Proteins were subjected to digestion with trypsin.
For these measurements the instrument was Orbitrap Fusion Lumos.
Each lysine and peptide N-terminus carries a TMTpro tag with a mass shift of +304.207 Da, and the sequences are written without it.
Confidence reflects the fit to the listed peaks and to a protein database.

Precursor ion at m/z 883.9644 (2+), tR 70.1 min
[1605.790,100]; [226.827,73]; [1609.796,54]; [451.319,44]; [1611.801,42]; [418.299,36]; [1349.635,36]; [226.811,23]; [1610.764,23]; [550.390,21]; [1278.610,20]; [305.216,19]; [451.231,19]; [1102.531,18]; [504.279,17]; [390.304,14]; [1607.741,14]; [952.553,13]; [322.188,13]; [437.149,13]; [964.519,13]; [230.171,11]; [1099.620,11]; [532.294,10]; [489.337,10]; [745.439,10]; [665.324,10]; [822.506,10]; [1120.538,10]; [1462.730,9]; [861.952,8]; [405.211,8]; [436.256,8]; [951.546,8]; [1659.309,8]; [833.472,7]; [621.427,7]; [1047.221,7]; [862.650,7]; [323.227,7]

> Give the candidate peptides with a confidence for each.
LAGTGEMVAEVTER [0.99]

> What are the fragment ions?
405.211 is y3, 504.279 is y4, 1120.538 is y10, 1278.610 is y12, 1349.635 is y13, 418.299 is b1, 489.337 is b2, 833.472 is b6, 964.519 is b7, 1102.531 is y10-H2O, 390.304 is a1, 305.216 is tag ion

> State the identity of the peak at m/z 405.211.
The peak at m/z 405.211 comes from y3, that is, the last 3 residues (TER), charge 1+.

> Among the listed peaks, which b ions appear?
b1, b2, b6 and b7.

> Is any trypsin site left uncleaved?
None were missed.

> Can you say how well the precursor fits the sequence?
The theoretical m/z is 883.9675, which gives an error of -3.5 ppm.